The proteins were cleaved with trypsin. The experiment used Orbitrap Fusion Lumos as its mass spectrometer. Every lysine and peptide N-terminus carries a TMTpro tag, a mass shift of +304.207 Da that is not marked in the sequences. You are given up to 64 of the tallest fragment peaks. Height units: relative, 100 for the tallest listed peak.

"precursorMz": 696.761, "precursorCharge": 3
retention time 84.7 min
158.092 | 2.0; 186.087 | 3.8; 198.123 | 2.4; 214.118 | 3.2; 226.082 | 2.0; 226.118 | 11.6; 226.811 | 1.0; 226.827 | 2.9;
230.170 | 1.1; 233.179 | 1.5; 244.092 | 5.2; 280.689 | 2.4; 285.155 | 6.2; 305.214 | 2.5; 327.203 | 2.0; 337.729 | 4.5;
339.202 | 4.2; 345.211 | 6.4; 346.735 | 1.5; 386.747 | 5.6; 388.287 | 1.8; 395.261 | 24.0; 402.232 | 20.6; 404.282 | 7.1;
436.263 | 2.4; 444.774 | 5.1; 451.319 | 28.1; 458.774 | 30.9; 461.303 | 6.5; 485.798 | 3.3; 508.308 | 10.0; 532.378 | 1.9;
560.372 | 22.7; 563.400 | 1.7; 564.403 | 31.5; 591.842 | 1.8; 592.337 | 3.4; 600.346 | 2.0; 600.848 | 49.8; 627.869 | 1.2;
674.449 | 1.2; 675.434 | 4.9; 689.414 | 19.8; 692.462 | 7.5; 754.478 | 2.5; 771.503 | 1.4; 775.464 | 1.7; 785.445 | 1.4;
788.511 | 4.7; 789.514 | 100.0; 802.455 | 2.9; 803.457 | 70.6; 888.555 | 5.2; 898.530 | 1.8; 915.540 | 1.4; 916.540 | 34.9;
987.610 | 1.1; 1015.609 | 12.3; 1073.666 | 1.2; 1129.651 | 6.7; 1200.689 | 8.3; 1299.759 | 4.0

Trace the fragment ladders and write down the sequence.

Precursor: m/z 696.761; charge: 3+; neutral mass: 2087.261 Da.

y series, read from the C-terminus, starting from water plus a proton (19.018):
y1 451.319: +432.301 = K(+304.21)
y2 564.403: +113.084 = L/I
y3 692.462: +128.059 = Q
y4 789.514: +97.052 = P
y 1073.666: +284.152 = a gap that fits Q + R (order open)
What is left from the last y ion to MH+: 1014.60 = a stretch of undetermined residues

b ions, from the N-terminus, starting at a proton (1.007):
b1 404.282: +403.275 = V with the terminal +304.21
b2 461.303: +57.021 = G
b3 560.372: +99.069 = V
b4 689.414: +129.042 = E
b5 803.457: +114.043 = N
b6 916.540: +113.083 = L/I
b7 1015.609: +99.069 = V
b8 1129.651: +114.042 = N
b9 1200.689: +71.038 = A
b10 1299.759: +99.070 = V

The assignment is VGVENLVNAVPQLK, and calculation gives its mass as 2087.260 Da. These steps cannot tell L from I.

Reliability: 0.99
Marked peaks:
- 158.092: internal NA-CO
- 186.087: internal NA
- 198.123: internal PQ-CO
- 214.118: internal VN
- 226.082: internal EN-H2O
- 226.118: internal PQ
- 244.092: internal EN
- 285.155: internal VNA
- 305.214: intact tag
- 327.203: internal NLV
- 339.202: internal PQL
- 346.735: y3++
- 386.747: y4-NH3++
- 395.261: y4++
- 404.282: b1
- 451.319: y1
- 461.303: b2
- 532.378: a3
- 560.372: b3
- 564.403: y2
- 674.449: y3-H2O
- 675.434: y3-NH3
- 689.414: b4
- 692.462: y3
- 771.503: y4-H2O
- 775.464: a5
- 785.445: b5-H2O
- 789.514: y4
- 803.457: b5
- 898.530: b6-H2O
- 916.540: b6
- 987.610: a7
- 1015.609: b7
- 1073.666: y7
- 1129.651: b8
- 1200.689: b9
- 1299.759: b10